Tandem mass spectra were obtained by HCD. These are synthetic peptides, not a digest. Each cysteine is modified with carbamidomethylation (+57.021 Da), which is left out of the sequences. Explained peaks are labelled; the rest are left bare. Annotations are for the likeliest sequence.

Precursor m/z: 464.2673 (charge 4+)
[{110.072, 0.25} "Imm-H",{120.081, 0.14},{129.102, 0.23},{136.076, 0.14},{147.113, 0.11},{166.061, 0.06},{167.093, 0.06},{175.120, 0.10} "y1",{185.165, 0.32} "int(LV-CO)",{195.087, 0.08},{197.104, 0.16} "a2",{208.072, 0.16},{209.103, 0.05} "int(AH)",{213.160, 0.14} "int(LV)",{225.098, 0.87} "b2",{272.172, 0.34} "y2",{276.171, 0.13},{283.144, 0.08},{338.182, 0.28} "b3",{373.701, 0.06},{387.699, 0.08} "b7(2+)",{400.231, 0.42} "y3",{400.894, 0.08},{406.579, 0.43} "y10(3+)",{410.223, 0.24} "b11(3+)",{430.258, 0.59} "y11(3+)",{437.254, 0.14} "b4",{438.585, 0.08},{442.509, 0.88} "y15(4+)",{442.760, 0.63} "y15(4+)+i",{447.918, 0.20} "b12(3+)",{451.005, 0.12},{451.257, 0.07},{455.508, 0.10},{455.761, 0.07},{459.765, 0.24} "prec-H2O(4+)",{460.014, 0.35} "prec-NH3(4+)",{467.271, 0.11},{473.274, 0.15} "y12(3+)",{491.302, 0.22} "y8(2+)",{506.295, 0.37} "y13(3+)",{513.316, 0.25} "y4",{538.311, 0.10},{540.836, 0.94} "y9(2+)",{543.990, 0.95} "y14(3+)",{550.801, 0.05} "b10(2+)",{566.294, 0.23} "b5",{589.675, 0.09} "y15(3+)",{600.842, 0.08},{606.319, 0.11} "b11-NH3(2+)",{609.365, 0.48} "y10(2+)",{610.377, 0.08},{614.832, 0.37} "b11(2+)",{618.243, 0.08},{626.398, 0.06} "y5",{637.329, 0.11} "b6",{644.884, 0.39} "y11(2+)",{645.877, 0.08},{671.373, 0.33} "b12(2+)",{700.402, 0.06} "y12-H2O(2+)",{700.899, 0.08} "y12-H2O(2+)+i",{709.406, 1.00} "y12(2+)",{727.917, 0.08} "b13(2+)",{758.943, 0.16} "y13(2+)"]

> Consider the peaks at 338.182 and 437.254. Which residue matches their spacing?
Here the gap is 99.072, a match for valine (V) with its residue mass of 99.068.

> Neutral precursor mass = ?
(m/z − 1.00728) × 4 = 1853.040 Da.

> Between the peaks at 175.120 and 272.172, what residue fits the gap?
They sit 97.052 apart, and that matches proline (P) (residue mass 97.053).

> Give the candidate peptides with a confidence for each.
SHLVEAHVRAQLLQPR [99%]